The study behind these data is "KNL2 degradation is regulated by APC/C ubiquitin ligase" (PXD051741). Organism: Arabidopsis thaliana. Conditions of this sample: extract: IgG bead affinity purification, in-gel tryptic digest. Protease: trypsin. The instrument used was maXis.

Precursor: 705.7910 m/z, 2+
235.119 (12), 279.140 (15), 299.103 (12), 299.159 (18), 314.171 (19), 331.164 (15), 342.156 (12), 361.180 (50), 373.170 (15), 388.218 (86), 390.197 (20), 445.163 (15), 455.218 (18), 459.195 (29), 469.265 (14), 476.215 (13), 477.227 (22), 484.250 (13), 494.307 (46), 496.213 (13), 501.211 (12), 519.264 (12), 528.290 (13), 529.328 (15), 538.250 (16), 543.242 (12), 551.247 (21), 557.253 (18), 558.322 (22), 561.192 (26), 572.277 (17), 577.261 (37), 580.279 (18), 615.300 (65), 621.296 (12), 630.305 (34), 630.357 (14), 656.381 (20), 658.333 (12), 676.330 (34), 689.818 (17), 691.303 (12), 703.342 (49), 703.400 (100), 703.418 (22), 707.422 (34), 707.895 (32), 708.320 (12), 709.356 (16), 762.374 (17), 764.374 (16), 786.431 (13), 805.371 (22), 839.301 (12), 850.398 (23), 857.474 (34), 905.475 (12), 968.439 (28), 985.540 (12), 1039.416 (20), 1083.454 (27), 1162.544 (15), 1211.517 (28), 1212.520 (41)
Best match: AYHSLFMHNMC(cam)
Est. probability: 0.50
Also possible: none
Peak identities: 561.19 y4, 839.30 y6, 1039.42 y8, 459.20 b4, 572.28 b5, 850.40 b7, 551.25 b9 2+